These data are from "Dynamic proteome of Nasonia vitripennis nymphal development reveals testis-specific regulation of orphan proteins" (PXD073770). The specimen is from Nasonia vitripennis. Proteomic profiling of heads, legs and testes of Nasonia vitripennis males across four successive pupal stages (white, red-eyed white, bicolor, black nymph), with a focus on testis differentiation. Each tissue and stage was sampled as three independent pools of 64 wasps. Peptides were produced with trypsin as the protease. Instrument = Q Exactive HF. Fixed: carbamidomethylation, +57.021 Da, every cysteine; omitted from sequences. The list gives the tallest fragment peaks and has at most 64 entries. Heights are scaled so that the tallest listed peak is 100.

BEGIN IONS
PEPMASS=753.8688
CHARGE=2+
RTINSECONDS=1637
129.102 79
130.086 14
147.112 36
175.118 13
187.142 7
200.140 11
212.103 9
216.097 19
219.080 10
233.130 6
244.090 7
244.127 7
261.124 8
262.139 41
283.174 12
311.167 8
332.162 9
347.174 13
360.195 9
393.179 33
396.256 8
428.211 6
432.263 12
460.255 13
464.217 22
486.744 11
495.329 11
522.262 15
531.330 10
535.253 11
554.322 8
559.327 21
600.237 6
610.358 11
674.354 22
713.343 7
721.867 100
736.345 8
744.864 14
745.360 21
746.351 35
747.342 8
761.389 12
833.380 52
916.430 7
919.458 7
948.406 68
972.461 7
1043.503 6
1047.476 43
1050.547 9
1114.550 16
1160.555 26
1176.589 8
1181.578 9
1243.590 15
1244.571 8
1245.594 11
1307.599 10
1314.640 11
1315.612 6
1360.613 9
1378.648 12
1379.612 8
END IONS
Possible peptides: {"KAM[Oxidation]LVDSPNAAMDK": "secure"}
Backbone bonds with an ion: 11 of 13
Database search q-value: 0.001
Fragment assignments: y1-H2O+ (129.102), y1-NH3+ (130.086), y1+ (147.112), b2+ (200.140), int PN (212.103), int AM[Oxidation] (219.080), int M[Oxidation]L-CO (233.130), y2-H2O+ (244.127), int M[Oxidation]L (261.124), y2+ (262.139), b3-CH4SO+ (283.174), int AM[Oxidation]L (332.162), b3+ (347.174), int M[Oxidation]LV (360.195), y3+ (393.179), a4+ (432.263), b4+ (460.255), y4+ (464.217), b9++ (486.744), b5-CH4SO+ (495.329), b10++ (522.262), a5+ (531.330), y5+ (535.253), b5+ (559.327), b6-CH4SO+ (610.358), b6+ (674.354), precursor-CH4SO++ (721.867), precursor-H2O++ (744.864), precursor-NH3++ (745.360), y7+ (746.351), b7+ (761.389), y8+ (833.380), y9+ (948.406), y10+ (1047.476), b11+ (1114.550), y11+ (1160.555), y12-CH4SO+ (1243.590), b12+ (1245.594), y12+ (1307.599), y13-CH4SO+ (1314.640), b13+ (1360.613)